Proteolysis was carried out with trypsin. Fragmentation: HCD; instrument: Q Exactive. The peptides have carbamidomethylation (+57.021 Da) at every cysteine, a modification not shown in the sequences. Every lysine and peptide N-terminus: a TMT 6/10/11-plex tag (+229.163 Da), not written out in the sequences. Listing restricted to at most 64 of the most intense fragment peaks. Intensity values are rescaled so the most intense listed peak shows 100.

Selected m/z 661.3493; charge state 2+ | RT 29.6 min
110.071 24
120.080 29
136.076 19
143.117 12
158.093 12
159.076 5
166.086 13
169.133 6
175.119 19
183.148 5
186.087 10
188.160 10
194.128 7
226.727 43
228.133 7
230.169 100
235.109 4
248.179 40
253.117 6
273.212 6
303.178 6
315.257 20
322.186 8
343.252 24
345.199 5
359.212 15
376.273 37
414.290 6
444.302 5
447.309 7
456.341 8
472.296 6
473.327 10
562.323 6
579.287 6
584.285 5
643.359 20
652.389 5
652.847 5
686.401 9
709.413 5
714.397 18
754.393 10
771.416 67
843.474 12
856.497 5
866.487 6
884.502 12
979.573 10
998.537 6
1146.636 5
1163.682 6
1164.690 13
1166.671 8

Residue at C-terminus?
F, phenylalanine.

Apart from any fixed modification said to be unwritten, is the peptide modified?
No, nothing to report.

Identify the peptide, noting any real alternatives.
EINGAGINASF
Confidence: 99%
Close rivals: none found

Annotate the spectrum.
{"imm. F": 120.080, "y1": 166.086, "internal-GAG": 186.087, "tag ion": 230.169, "y2-18": 235.109, "y2": 253.117, "b1": 359.212, "a2": 444.302, "b2": 472.296, "b4": 643.359, "a5": 686.401, "b5": 714.397, "b6-17": 754.393, "b6": 771.416, "a7": 856.497, "b7-18": 866.487, "b7": 884.502, "b8": 998.537}

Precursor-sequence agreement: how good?
From the calculated m/z, 661.3511, an error of -2.7 ppm follows.